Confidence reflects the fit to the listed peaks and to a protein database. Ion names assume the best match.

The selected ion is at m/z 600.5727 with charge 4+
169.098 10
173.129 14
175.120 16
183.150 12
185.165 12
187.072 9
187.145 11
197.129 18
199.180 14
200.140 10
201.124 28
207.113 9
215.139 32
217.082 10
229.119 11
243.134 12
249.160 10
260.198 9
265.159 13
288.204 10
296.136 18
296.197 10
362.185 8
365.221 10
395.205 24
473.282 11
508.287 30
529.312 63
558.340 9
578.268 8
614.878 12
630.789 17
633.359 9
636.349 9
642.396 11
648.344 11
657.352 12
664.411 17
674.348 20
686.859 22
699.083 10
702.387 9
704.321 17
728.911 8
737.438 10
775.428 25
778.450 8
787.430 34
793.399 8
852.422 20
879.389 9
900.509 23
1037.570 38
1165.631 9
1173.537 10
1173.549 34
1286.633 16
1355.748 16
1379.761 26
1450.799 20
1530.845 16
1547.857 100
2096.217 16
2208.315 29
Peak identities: 175.12 (y1), 296.14 (b3), 395.21 (b4), 508.29 (b5), 636.35 (b6), 648.34 (int. PATLQH), 674.35 (y5), 787.43 (y6), 852.42 (b8), 900.51 (y7), 1037.57 (y8), 1165.63 (y9), 1379.76 (y11), 1450.80 (y12), 1530.85 (y13-NH3), 1547.86 (y13)
Candidate peptides:
* SAHVLQTDPATLQHLIQELER, 99%
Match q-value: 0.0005; Protein: COMM domain-containing 2 (commd2, Q6DH33); Residues: 161-181; Protein's organism: Danio rerio; Order taken from the database: S1-H3, T7-D8, T11-L12, Q17-E20

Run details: Material from Danio rerio was analysed. Sample conditions: material: regenerating mandible tissue. The protein sample was treated with trypsin for digestion. The mass spectrometer was Q Exactive HF. Multiply charged fragments may be listed at their singly charged m/z, since the data were charge-deconvoluted.